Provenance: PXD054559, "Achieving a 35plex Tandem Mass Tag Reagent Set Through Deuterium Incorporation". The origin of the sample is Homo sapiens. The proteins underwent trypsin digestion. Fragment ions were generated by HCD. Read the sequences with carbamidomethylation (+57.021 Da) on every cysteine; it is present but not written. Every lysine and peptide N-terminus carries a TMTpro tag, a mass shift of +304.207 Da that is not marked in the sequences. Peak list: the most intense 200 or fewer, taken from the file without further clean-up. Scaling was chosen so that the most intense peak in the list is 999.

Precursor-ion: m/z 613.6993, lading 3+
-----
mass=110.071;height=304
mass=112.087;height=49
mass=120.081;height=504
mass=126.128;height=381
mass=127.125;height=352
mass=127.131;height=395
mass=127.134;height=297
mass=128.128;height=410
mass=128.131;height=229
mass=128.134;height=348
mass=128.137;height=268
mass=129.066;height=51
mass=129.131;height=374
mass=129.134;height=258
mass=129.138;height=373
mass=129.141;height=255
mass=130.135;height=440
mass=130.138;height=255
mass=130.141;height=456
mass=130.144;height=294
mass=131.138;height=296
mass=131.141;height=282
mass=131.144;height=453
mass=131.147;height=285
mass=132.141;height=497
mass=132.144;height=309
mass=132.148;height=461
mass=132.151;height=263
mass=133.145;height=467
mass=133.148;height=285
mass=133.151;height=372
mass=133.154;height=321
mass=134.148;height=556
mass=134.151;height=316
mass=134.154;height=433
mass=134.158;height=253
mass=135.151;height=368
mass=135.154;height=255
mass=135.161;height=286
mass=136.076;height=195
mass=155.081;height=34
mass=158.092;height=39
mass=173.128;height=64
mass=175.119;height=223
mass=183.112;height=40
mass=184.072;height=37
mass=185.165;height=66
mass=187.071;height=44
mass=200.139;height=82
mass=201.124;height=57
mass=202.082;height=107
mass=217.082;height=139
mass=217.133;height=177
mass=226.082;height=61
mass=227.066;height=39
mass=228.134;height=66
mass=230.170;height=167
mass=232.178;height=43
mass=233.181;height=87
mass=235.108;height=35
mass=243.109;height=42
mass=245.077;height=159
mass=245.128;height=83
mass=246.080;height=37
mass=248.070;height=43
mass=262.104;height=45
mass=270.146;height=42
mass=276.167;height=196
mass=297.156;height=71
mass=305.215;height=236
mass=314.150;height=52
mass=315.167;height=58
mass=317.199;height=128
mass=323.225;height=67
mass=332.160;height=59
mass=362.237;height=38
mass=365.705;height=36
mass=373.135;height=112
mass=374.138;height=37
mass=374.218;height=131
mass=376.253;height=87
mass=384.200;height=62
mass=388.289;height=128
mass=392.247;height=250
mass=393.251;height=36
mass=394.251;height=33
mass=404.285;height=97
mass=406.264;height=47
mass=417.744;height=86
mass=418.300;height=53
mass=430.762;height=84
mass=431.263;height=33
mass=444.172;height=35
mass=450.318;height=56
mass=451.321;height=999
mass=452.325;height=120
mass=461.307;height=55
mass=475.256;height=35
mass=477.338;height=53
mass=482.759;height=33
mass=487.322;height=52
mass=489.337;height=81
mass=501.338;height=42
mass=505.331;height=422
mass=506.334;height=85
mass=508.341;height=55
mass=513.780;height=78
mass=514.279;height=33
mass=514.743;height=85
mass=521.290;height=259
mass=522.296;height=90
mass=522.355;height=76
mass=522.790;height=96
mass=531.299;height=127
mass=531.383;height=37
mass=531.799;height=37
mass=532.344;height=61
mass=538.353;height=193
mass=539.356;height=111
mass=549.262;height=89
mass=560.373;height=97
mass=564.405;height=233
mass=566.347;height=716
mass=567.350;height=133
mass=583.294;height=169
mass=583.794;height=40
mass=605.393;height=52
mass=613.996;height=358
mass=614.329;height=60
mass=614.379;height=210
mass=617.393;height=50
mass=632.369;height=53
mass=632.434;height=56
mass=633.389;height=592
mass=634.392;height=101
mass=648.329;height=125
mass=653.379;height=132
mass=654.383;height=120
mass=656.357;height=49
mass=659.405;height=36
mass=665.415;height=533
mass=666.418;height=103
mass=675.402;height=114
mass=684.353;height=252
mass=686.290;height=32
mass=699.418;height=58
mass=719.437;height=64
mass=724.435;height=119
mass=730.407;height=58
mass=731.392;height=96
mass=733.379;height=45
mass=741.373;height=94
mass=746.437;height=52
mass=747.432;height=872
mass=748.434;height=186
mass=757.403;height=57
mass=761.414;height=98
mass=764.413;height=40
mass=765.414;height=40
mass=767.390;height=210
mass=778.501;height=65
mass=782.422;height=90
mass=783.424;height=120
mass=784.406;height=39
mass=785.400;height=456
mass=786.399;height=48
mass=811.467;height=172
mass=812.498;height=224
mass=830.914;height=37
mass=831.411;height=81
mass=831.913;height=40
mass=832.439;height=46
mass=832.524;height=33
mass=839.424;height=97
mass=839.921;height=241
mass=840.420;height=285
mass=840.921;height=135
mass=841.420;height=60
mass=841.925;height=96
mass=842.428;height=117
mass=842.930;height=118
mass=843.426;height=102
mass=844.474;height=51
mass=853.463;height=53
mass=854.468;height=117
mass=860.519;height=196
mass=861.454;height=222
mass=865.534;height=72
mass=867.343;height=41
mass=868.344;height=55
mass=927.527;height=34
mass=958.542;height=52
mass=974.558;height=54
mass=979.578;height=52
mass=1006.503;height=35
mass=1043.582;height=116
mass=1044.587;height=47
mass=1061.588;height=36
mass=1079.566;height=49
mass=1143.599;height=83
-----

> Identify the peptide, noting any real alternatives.
SIQNLNSLVDK
P(correct): 0.99

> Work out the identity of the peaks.
126.128 → reporter
127.125 → reporter
127.131 → reporter
127.134 → reporter
128.128 → reporter
128.131 → reporter
128.134 → reporter
128.137 → reporter
129.131 → reporter
129.134 → reporter
129.138 → reporter
129.141 → reporter
130.135 → reporter
130.138 → reporter
130.141 → reporter
130.144 → reporter
131.138 → reporter
131.141 → reporter
131.144 → reporter
131.147 → reporter
132.141 → reporter
132.144 → reporter
132.148 → reporter
132.151 → reporter
133.145 → reporter
133.148 → reporter
133.151 → reporter
133.154 → reporter
134.148 → reporter
134.151 → reporter
134.154 → reporter
134.158 → reporter
135.151 → reporter
135.154 → reporter
135.161 → reporter
297.156 → internal LNS-H2O
305.215 → cleaved tag
315.167 → internal LNS
392.247 → b1
393.251 → b1 M+1
451.321 → y1
452.325 → y1 M+1
477.338 → a2
487.322 → b2-H2O
505.331 → b2
506.334 → b2 M+1
566.347 → y2
567.350 → y2 M+1
605.393 → a3
633.389 → b3
634.392 → b3 M+1
665.415 → y3
666.418 → y3 M+1
719.437 → a4
724.435 → y10^2+
730.407 → b4-NH3
747.432 → b4
748.434 → b4 M+1
778.501 → y4
832.524 → a5
860.519 → b5
865.534 → y5
974.558 → b6
979.578 → y6
1043.582 → b7-H2O
1044.587 → b7-H2O M+1
1061.588 → b7

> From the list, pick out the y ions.
y1, y2, y3, y4, y5, y6 and y10.

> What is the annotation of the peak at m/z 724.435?
m/z 724.435: y10^2+, the last 10 residues (IQNLNSLVDK), charge 2+.

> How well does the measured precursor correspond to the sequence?
Calculation gives m/z 613.6992, hence an error of +0.1 ppm.

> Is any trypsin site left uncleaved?
None present.